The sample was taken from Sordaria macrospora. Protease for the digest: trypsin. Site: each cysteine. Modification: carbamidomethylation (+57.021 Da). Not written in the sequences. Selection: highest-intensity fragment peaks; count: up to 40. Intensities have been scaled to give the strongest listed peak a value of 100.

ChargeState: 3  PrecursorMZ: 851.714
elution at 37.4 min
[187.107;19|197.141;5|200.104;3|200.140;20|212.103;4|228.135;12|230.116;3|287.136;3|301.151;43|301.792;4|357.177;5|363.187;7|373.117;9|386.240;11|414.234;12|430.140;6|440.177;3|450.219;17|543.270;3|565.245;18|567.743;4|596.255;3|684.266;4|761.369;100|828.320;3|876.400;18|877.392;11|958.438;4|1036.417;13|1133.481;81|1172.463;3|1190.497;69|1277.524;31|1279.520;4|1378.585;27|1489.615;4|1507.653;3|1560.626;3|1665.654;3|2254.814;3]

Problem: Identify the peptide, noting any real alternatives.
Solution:
#1 SVNIESSTASAQTSGPCDPVDSSEK - 0.99

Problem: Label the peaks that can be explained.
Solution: 761.369 y7 | 1133.481 y10 | 1190.497 y11 | 301.151 b3 | 1277.524 y12 | 1378.585 y13 | 200.140 NI-CO internal | 187.107 b2 | 565.245 y5 | 876.400 y8 | 450.219 y4 | 1036.417 y9 | 228.135 NI internal | 414.234 b4 | 386.240 a4 | 373.117 PCD internal | 363.187 y3 | 430.140 GPCD internal | 357.177 NIE internal | 1489.615 y14-NH3 | 684.266 PCDPVD internal | 212.103 QT-H2O internal | 958.438 b10-H2O | 543.270 b5 | 230.116 QT internal | 287.136 SAQ internal | 1560.626 y15-NH3 | 200.104 AQ internal